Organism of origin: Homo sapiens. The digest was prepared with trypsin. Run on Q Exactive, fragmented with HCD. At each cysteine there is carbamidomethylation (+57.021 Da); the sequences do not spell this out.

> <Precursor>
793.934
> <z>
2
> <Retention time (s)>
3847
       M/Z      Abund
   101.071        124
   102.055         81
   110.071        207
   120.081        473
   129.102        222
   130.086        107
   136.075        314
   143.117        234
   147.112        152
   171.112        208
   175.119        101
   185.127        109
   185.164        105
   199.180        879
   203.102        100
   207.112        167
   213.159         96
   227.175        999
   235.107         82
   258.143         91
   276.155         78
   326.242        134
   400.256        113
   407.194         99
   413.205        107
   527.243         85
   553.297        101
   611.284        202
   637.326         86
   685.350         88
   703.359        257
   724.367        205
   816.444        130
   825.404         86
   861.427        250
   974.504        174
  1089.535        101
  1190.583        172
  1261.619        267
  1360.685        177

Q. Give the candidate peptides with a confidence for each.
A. ILVATDIHLGFMEK (prob. 99%)

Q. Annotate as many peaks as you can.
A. y1 147.11, y2 276.16, y3 407.19, y5 611.28, y6 724.37, y7 861.43, y8 974.50, y9 1089.54, y10 1190.58, y11 1261.62, y12 1360.69, b2 227.18, b3 326.24, y1-H2O 129.10, y1-NH3 130.09, y2-H2O 258.14, a2 199.18, int. VA-CO 143.12, int. VA 171.11, int. LV-CO 185.16, int. LV 213.16, E immonium 102.06, H immonium 110.07, F immonium 120.08